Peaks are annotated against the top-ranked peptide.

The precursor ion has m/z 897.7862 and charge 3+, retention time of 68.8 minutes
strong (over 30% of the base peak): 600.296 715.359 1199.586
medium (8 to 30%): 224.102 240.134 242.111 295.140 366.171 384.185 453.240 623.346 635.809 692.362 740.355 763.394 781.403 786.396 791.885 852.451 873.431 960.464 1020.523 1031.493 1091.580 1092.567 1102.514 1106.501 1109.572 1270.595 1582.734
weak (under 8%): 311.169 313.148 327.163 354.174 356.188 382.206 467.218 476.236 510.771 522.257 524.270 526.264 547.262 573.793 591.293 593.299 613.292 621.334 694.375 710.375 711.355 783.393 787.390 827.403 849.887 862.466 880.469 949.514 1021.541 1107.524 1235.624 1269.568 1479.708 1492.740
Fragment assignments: y13 at 1199.586, y13^2 at 600.296, y7 at 715.359, y10 at 960.464, b3-H2O at 240.134, y18^2 at 791.885, PGSAA internal at 384.185, y11 at 1031.493, y8 at 786.396, b14-H2O at 1091.580, y9 at 873.431, PGS-H2O internal at 224.102, b9-H2O at 692.362, PGS internal at 242.111, y14^2 at 635.809, b9 at 710.375, APGS internal at 313.148, b11-H2O at 862.466, y4 at 476.236, PAGGA internal at 354.174, y5 at 547.262, AAPA internal at 311.169, y19^2 at 827.403, b8-H2O at 593.299, y13-H2O^2 at 591.293, b12-H2O at 949.514, b7-H2O at 522.257, SAAP internal at 327.163
Match: ASVPAGGAVAVSAAPGSAAPAASSAPAAAEEK
Probability: 90%
Other possibilities: none found
PTMs: none
Mass error: -5.3 ppm
Intensity explained: 60%
From protein: Large ribosomal subunit protein P2 (Rplp2, G3I3H2)
Residues: 63-94
Specificity: one end was not made by the enzyme
Stretches of unproven order: A1-V9, A10-A13, P15-A18, P20-A21, P26-A27, A29-K32

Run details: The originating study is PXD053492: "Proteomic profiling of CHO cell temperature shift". Sample: Cricetulus griseus. Conditions of this sample: strain: CHO-K1 (monoclonal antibody producing); material: cells; medium: SFM-II; treatment: temperature shift to 31 °C. Cleaved with trypsin. The peptide ions were fragmented by HCD; the mass spectrometer was Orbitrap Eclipse.